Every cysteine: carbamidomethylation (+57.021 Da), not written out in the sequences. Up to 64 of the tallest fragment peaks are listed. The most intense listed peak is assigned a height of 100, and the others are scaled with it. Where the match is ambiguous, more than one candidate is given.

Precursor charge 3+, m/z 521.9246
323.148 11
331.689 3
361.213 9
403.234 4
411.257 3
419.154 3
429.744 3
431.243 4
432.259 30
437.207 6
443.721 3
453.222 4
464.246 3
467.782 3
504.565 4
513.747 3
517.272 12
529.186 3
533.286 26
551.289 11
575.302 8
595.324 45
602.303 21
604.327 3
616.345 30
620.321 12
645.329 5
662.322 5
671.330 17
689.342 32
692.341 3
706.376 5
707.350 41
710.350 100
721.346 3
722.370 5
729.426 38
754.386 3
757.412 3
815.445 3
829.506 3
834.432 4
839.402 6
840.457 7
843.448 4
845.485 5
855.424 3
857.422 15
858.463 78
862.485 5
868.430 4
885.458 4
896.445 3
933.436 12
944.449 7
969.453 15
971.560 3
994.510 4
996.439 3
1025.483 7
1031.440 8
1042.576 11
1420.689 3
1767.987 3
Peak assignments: 432.259 [y4] | 595.324 [y5 +Y] | 710.350 [y6 +D] | 857.422 [y7 +F] | 944.449 [y8 +S] | 323.148 [b3 +HQG] | 533.286 [b5 +PL] | 620.321 [b6 +S] | 707.350 [b7 +S] | 969.453 [b9 +FD] | 692.341 [y6-H2O] | 839.402 [y7-H2O] | 602.303 [b6-H2O] | 689.342 [b7-H2O]
Ranking:
- HQGPLSSFDYASVR: 99%
Chemical formula: C69H102N20O22 | Error: +2.7 ppm | Cleavages seen: 7 of 13 | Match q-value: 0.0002 | Precursor neutral mass: 1562.752 Da | Peptide ends: one end was not made by the enzyme | Order not fixed by the main ion series: H1-G3, P4-L5, A11-R14

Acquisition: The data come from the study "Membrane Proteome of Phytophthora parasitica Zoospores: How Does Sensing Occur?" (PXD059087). The sample derives from Phytophthora nicotianae. Recorded for this sample: material: zoospore flagella membrane fraction; time: zoospore stage; medium: V8 liquid medium, then 2% water agar for 7 days, zoospores released in water; extract: membrane-enriched (Mem-PER), SDS-PAGE gel band in-gel tryptic digest. Digestion enzyme: trypsin. Run on timsTOF Pro.